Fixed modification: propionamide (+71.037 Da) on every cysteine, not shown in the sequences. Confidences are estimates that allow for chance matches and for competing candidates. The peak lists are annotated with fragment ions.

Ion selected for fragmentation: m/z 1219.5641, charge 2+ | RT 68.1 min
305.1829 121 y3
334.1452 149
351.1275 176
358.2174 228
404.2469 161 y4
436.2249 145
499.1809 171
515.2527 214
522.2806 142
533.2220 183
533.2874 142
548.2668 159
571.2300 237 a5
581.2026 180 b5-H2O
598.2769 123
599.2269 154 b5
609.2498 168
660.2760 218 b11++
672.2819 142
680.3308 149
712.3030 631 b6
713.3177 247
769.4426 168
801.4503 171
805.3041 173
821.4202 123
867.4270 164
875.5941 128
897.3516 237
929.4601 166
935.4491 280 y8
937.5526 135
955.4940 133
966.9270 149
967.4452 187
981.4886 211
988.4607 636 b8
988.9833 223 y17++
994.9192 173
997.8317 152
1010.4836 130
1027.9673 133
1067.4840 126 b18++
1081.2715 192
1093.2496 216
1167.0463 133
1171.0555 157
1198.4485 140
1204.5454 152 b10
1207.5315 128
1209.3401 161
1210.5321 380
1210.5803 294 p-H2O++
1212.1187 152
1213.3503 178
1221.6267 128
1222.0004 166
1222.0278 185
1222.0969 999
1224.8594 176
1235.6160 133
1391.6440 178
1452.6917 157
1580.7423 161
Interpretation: TEGCHIYLSEDALDCEIVSAK
ID confidence: 90%
Mods: only the fixed ones; Formula: C103H164N26O38S2; Calculated monoisotopic mass: 2437.1141 Da; Error: -0.2 ppm; Explained intensity: 27%; Backbone bonds with an ion: 9 of 20; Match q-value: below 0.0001; Protein: Adenylyl cyclase-associated protein 2 (CAP2, P40123); Species: Homo sapiens; Residues whose order the peaks leave open: T1-C4, Y7-L8, S9-E10, A12-L13, D14-I17, S19-K21

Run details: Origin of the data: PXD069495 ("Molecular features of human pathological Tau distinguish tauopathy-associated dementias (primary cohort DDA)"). Sample origin: Homo sapiens. Recorded for this sample: material: cerebral cortex; clinical group: chronic traumatic encephalopathy; extract: sarkosyl-insoluble fraction. Enzymatic digestion was performed using trypsin. The instrument used was timsTOF Pro.